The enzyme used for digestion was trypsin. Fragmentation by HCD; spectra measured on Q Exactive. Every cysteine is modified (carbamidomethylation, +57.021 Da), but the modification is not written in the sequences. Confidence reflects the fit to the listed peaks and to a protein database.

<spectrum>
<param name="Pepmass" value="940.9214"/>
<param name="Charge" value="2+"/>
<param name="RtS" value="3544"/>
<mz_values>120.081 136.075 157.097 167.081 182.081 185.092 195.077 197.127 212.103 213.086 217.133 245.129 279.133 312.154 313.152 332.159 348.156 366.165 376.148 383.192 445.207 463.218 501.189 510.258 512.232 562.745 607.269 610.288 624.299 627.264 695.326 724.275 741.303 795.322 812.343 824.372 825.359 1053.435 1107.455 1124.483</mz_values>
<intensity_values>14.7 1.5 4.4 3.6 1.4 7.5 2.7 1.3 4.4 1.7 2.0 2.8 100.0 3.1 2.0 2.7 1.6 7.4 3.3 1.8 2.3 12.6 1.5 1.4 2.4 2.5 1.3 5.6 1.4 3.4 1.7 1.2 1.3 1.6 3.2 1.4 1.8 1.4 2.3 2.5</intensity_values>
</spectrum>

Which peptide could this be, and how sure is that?
NPTPDVAEDNAFFPSPY
Confidence: 99%

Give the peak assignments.
mz,ion
182.081,y1
279.133,y2
366.165,y3
463.218,y4
610.288,y5
212.103,b2
313.152,b3
624.299,b6
695.326,b7
824.372,b8
1053.435,b10
1124.483,b11
348.156,y3-18
445.207,y4-18
195.077,b2-17
607.269,b6-17
1107.455,b11-17
157.097,internal PS-28
167.081,internal PS-18
185.092,internal PS
213.086,internal PD
217.133,internal FP-28
245.129,internal FP
312.154,internal PDV
332.159,internal FPS
383.192,internal PDVA
510.258,internal PTPDV
512.232,internal PDVAE
627.264,internal PDVAED
120.081,imm(F)
136.075,imm(Y)

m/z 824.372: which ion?
The peak at m/z 824.372 is the ion b8, which here means the first 8 residues (NPTPDVAE), charge 1+.

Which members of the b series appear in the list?
b2, b3, b6, b7, b8, b10 and b11.

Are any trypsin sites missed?
Missed cleavages: none.

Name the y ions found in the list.
y1, y2, y3, y4 and y5.